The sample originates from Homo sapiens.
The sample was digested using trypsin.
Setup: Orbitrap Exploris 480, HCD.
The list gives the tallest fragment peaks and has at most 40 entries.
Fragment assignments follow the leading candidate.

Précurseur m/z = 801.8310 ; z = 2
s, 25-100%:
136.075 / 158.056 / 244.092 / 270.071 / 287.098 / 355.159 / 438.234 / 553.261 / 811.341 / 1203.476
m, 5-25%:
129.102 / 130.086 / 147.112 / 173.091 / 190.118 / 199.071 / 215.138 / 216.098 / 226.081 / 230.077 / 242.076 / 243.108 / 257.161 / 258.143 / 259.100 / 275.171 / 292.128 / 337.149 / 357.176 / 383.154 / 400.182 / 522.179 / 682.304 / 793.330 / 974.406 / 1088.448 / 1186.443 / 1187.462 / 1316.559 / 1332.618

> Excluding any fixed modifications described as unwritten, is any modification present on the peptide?
Yes. What should be reported: carbamylation on the N-terminus.

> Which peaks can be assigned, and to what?
147.112 y1 +K, 275.171 y2 +Q, 438.234 y3 +Y, 553.261 y4 +D, 682.304 y5 +E, 811.341 y6 +E, 974.406 y7 +Y, 1088.448 y8 +N, 1203.476 y9 +D, 1316.559 y10 +I, 158.056 b1 +[Carbamyl]-N, 287.098 b2 +E, 400.182 b3 +I, 129.102 y1-H2O, 130.086 y1-NH3, 257.161 y2-H2O, 258.143 y2-NH3, 1186.443 y9-NH3, 270.071 b2-NH3, 383.154 b3-NH3, 259.100 a2, 230.077 internal-DN, 292.128 internal-YQ, 522.179 internal-DNYE, 136.075 imm Y

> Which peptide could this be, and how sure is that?
[Carbamyl]-NEIDNYEEDYQK
Certainty: highly likely

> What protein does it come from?
Spectrin beta chain, non-erythrocytic 1 (SPTBN1, Q01082), residues 1109 to 1120.